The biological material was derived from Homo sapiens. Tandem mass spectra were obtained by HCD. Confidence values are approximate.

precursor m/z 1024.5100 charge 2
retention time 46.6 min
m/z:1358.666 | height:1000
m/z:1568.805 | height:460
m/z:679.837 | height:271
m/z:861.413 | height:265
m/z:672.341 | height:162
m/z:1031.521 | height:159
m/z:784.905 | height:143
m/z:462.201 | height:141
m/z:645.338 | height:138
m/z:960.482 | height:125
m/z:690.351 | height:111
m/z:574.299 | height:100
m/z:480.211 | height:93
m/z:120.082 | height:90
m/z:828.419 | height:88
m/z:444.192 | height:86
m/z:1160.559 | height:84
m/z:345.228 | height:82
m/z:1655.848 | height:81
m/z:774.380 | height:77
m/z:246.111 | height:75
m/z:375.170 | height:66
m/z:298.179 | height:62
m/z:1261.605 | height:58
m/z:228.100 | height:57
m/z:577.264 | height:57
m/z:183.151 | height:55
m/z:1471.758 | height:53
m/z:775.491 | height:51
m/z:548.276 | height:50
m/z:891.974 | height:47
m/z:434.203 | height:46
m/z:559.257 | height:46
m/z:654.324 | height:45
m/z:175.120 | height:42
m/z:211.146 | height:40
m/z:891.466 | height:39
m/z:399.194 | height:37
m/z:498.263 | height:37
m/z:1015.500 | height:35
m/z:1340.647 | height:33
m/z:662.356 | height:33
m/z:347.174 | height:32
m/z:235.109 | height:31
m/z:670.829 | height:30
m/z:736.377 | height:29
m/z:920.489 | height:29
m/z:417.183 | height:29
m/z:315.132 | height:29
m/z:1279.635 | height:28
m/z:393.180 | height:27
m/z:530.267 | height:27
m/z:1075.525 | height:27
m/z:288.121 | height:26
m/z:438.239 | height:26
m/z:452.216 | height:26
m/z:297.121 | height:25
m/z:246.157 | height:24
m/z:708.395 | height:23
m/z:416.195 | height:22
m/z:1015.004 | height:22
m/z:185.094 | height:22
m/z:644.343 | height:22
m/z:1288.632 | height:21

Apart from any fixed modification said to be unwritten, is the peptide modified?
Nope.

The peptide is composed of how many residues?
Length: 21 residues.

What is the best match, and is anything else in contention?
SGTFSPLPTEAVSEAGGDVAR
How sure: 0.99
Not ruled out: nothing close

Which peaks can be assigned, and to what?
y14 at 1358.67, y16 at 1568.81, y14(2+) at 679.84, y9 at 861.41, b7-18 at 672.34, y11 at 1031.52, y16(2+) at 784.91, b5-18 at 462.20, y7 at 645.34, y10 at 960.48, b7 at 690.35, y6 at 574.30, b5 at 480.21, immonium F at 120.08, y17(2+) at 828.42, y12 at 1160.56, y3 at 345.23, y17 at 1655.85, y8 at 774.38, b3 at 246.11, b4-18 at 375.17, int. SPL at 298.18, y13 at 1261.61, b3-18 at 228.10, b6 at 577.26, int. PL-28 at 183.15, y15 at 1471.76, b6-18 at 559.26, y1 at 175.12, int. PL at 211.15, int. PTEAV at 498.26, precursor-18(2+) at 1015.50, y14-18 at 1340.65, a7 at 662.36, int. FS at 235.11, y14-18(2+) at 670.83, y15(2+) at 736.38, int. EAGG at 315.13, b4 at 393.18, int. SEA at 288.12, a5 at 452.22, y2 at 246.16, int. SP at 185.09

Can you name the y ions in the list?
y1, y2, y3, y6, y7, y8, y9, y10, y11, y12, y13, y14, y15, y16 and y17.

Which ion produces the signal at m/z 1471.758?
The ion observed at m/z 1471.758 is y15. It represents the last 15 residues (LPTEAVSEAGGDVAR), charge 1+.

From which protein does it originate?
Probable N-acetyltransferase 16 (NAT16, Q8N8M0), residues 205 to 225.